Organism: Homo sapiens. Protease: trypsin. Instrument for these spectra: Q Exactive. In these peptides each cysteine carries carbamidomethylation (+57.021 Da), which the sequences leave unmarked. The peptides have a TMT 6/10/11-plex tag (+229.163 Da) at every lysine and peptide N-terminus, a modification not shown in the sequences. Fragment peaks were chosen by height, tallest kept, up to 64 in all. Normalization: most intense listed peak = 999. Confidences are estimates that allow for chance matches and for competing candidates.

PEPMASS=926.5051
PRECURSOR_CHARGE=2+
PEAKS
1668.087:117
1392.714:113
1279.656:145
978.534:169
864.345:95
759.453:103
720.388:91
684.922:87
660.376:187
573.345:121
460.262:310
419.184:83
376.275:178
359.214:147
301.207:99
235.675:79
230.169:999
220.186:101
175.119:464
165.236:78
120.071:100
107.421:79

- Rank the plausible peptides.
    ETISVDQTVTQVFR (confidence 0.99)

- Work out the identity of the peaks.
  175.119  y_1+
230.169  intact tag
359.214  b_1+
460.262  b_2+
573.345  b_3+
660.376  b_4+
759.453  b_5+
978.534  y_8+
1279.656  y_11+

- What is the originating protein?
  GATOR1 complex protein DEPDC5 (DEPDC5, O75140), residues 65 to 78.

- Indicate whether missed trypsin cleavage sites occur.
  None present.

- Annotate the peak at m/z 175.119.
  Identity of m/z 175.119: y_1+ - the last residue (R), charge 1+.

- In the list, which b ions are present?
  b1, b2, b3, b4 and b5.